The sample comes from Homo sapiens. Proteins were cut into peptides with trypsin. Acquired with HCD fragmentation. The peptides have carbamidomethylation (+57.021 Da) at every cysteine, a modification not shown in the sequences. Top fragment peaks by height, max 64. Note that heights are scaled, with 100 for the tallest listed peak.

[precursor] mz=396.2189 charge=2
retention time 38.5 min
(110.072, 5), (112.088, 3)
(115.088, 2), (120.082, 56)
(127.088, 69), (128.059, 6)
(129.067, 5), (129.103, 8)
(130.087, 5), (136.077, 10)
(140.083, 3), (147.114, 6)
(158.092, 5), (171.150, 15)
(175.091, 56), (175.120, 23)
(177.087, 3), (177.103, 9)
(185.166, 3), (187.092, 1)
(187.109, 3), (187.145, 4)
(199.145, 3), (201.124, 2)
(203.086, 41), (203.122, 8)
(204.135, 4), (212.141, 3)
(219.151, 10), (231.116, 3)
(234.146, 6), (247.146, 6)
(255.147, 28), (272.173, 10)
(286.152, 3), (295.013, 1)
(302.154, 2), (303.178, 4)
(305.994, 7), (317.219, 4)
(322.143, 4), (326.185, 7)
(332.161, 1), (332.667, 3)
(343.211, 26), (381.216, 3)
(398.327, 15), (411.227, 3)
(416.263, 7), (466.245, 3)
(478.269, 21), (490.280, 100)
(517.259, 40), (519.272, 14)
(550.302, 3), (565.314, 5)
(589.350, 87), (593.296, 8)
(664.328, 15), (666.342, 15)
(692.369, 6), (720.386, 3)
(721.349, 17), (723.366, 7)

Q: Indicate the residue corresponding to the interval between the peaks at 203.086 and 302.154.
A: Difference 99.068, in line with valine (V) (residue mass 99.068).

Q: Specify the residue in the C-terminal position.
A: The residue is arginine (R).

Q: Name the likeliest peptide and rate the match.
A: AMVFAPR (confidence 99%)

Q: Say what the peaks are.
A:
175.120  y_1
272.173  y_2
343.211  y_3
490.280  y_4
589.350  y_5
720.386  y_6
203.086  b_2
302.154  b_3
158.092  y_1-17
255.147  y_2-17
326.185  y_3-17
175.091  a_2
203.122  internal MV-28
219.151  internal VF-28
231.116  internal MV
247.146  internal VF
112.088  Imm-R-17
120.082  Imm-F

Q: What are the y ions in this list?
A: y1, y2, y3, y4, y5 and y6.